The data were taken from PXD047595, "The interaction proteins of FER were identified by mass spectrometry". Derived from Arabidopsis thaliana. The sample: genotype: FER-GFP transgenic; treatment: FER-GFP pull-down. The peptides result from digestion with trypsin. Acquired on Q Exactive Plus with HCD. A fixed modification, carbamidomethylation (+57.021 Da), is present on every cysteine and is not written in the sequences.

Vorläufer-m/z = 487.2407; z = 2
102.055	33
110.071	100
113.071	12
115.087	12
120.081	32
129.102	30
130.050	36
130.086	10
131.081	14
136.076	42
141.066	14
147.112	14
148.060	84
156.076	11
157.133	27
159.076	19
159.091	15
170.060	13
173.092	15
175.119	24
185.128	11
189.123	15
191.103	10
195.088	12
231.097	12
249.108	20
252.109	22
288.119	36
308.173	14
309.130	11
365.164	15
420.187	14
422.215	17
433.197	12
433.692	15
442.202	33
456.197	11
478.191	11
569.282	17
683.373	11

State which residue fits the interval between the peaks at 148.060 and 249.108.
The gap equals 101.048 and corresponds to threonine (T), which has a residue mass of 101.048.

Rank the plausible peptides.
LGHNFVGTE 99%

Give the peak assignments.
110.071 is immonium H; 148.060 is y(1)+; 130.050 is y(1)-H2O+; 288.119 is y(3)-H2O+; 102.055 is immonium E; 120.081 is immonium F; 252.109 is int(HN); 249.108 is y(2)+; 159.076 is int(GT); 422.215 is b(4)+; 569.282 is b(5)+; 141.066 is int(GT-H2O); 308.173 is b(3)+; 131.081 is int(GT-CO); 195.088 is int(GH); 231.097 is y(2)-H2O+; 309.130 is int(GHN); 456.197 is int(GHNF)

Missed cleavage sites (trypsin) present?
The peptide contains none.

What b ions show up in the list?
b3, b4 and b5.

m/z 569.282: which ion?
mz=569.282; ion=b(5)+; description=the first 5 residues (LGHNF), charge 1+

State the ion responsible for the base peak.
m/z 110.071 is labelled immonium H, which refers to the immonium ion of histidine.